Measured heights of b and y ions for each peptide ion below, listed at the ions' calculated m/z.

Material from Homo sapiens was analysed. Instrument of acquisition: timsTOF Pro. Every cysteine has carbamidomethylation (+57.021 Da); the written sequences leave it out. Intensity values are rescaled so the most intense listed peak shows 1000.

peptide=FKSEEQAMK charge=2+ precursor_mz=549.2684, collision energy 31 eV
mz[276.17]=662 b2; mz[349.19]=1000 y3; mz[477.25]=392 y4; mz[492.25]=514 b4; mz[606.29]=648 y5; mz[621.29]=608 b5; mz[735.33]=892 y6; mz[749.35]=135 b6; mz[820.38]=162 b7; mz[822.37]=905 y7
mz[950.46]=135 y8

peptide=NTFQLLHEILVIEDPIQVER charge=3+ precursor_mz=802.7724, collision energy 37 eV
mz[216.10]=841 b2; mz[491.22]=146 b4; mz[492.25]=598 b8^2+; mz[531.29]=256 y4; mz[548.79]=134 b9^2+; mz[549.79]=573 y9^2+; mz[604.31]=622 b5; mz[605.33]=634 b10^2+; mz[654.87]=805 b11^2+; mz[711.41]=890 b12^2+
mz[741.43]=537 y6; mz[845.46]=1000 y14^2+; mz[856.45]=573 y7; mz[983.49]=500 b8; mz[985.49]=744 y8; mz[1096.58]=122 b9; mz[1098.58]=305 y9; mz[1209.66]=256 b10; mz[1308.73]=598 b11

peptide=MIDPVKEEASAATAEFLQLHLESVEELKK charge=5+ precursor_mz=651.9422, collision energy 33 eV
mz[245.13]=690 b2; mz[259.17]=176 y4^2+; mz[275.21]=190 y2; mz[360.16]=993 b3; mz[373.23]=345 y6^2+; mz[388.29]=260 y3; mz[416.74]=479 y7^2+; mz[457.21]=77 b4; mz[471.73]=493 b8^2+; mz[507.25]=310 b9^2+
mz[517.33]=430 y4; mz[550.77]=148 b10^2+; mz[556.28]=570 b5; mz[586.29]=535 b11^2+; mz[606.34]=641 y10^2+; mz[646.38]=1000 y5; mz[662.88]=401 y11^2+; mz[672.33]=176 b13^2+; mz[684.37]=70 b6; mz[726.91]=85 y12^2+
mz[783.45]=366 y13^2+; mz[813.42]=162 b7; mz[832.48]=324 y7; mz[856.98]=444 y14^2+; mz[921.50]=324 y15^2+; mz[957.02]=472 y16^2+; mz[961.52]=246 y8; mz[1007.55]=169 y17^2+; mz[1013.50]=99 b9; mz[1043.06]=514 y18^2+
mz[1074.60]=70 y9; mz[1078.58]=162 y19^2+; mz[1100.53]=70 b10; mz[1171.57]=437 b11; mz[1211.66]=303 y10; mz[1242.60]=70 b12; mz[1324.75]=260 y11

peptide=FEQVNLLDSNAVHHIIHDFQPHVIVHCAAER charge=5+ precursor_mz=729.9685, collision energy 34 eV
mz[277.12]=579 b2; mz[303.64]=562 y5^2+; mz[375.20]=219 y3; mz[405.18]=368 b3; mz[446.24]=211 y4; mz[478.24]=342 y8^2+; mz[504.25]=526 b4; mz[527.78]=535 y9^2+; mz[596.31]=798 y10^2+; mz[606.27]=193 y5
mz[618.29]=500 b5; mz[644.83]=518 y11^2+; mz[708.86]=377 y12^2+; mz[731.37]=88 b6; mz[743.33]=631 y6; mz[782.40]=869 y13^2+; mz[839.91]=1000 y14^2+; mz[842.39]=912 y7; mz[844.46]=316 b7; mz[908.44]=386 y15^2+
mz[955.48]=631 y8; mz[964.98]=237 y16^2+; mz[1021.52]=272 y17^2+; mz[1054.55]=649 y9; mz[1090.05]=202 y18^2+; mz[1158.58]=193 y19^2+; mz[1208.12]=211 y20^2+; mz[1288.66]=175 y11

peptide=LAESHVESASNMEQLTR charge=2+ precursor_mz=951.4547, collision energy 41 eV
mz[276.17]=611 y2; mz[389.25]=1000 y3; mz[401.20]=241 b4; mz[517.31]=639 y4; mz[538.26]=657 b5; mz[637.33]=694 b6; mz[646.35]=93 y5; mz[766.37]=407 b7; mz[777.39]=417 y6; mz[853.41]=194 b8
mz[891.44]=324 y7; mz[924.44]=871 b9; mz[978.47]=324 y8; mz[1011.47]=370 b10; mz[1049.50]=259 y9; mz[1136.54]=435 y10; mz[1265.58]=648 y11; mz[1364.65]=361 y12; mz[1385.60]=769 b13; mz[1626.74]=185 b15

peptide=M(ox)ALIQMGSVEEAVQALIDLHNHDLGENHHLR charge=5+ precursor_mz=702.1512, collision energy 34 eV
mz[288.20]=610 y2; mz[332.16]=545 b3; mz[338.69]=488 y5^2+; mz[425.26]=708 y3; mz[431.72]=691 y7^2+; mz[445.25]=285 b4; mz[488.26]=285 y8^2+; mz[545.77]=285 y9^2+; mz[562.32]=317 y4; mz[573.31]=1000 b5
mz[614.30]=390 y10^2+; mz[671.32]=195 y11^2+; mz[676.36]=293 y5; mz[704.35]=659 b6; mz[739.85]=821 y12^2+; mz[761.37]=480 b7; mz[796.40]=463 y13^2+; mz[805.41]=195 y6; mz[848.40]=187 b8; mz[853.91]=171 y14^2+
mz[862.43]=789 y7; mz[910.45]=691 y15^2+; mz[947.47]=195 b9; mz[966.99]=406 y16^2+; mz[975.51]=122 y8; mz[1002.51]=797 y17^2+; mz[1066.54]=236 y18^2+; mz[1076.51]=228 b10; mz[1090.54]=317 y9; mz[1116.08]=447 y19^2+
mz[1151.59]=171 y20^2+; mz[1227.60]=219 y10; mz[1375.66]=81 b13

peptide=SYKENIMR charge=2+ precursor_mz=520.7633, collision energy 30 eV
mz[306.16]=121 y2; mz[379.20]=61 b3; mz[419.24]=533 y3; mz[508.24]=430 b4; mz[533.29]=739 y4; mz[622.28]=176 b5; mz[662.33]=1000 y5; mz[735.37]=127 b6; mz[790.42]=655 y6; mz[866.41]=291 b7

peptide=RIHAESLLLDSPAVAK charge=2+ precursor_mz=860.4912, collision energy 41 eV
mz[218.15]=1000 y2; mz[317.22]=545 y3; mz[485.31]=409 y5; mz[572.34]=439 y6; mz[687.37]=151 y7; mz[1033.62]=364 b9; mz[1235.67]=470 b11

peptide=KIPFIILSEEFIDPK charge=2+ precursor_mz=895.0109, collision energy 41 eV
mz[244.17]=750 y2; mz[486.31]=1000 b4; mz[599.39]=882 b5; mz[619.34]=441 y5; mz[748.39]=603 y6; mz[964.46]=221 y8; mz[1077.55]=338 y9; mz[1190.63]=338 y10; mz[1547.84]=147 y13

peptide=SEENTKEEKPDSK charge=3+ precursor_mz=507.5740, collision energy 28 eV
mz[217.08]=530 b2; mz[234.14]=461 y2; mz[346.12]=282 b3; mz[349.17]=103 y3; mz[446.22]=188 y4; mz[480.75]=393 y8^2+; mz[531.28]=436 y9^2+; mz[538.25]=94 b9^2+; mz[561.22]=273 b5; mz[574.32]=402 y5
mz[588.30]=461 y10^2+; mz[644.29]=539 b11^2+; mz[652.82]=325 y11^2+; mz[703.36]=350 y6; mz[717.34]=291 y12^2+; mz[818.35]=615 b7; mz[832.40]=1000 y7; mz[947.40]=85 b8; mz[960.50]=85 y8; mz[1061.55]=205 y9
mz[1075.49]=402 b9

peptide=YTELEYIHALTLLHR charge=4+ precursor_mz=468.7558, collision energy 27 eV
mz[265.12]=748 b2; mz[312.18]=553 y2; mz[425.26]=480 y3; mz[480.79]=471 y8^2+; mz[507.24]=98 b4; mz[537.33]=650 y9^2+; mz[538.35]=585 y4; mz[617.31]=398 b10^2+; mz[618.86]=610 y10^2+; mz[636.29]=244 b5
mz[639.39]=569 y5; mz[683.39]=366 y11^2+; mz[739.93]=358 y12^2+; mz[752.48]=602 y6; mz[823.51]=1000 y7; mz[960.57]=228 y8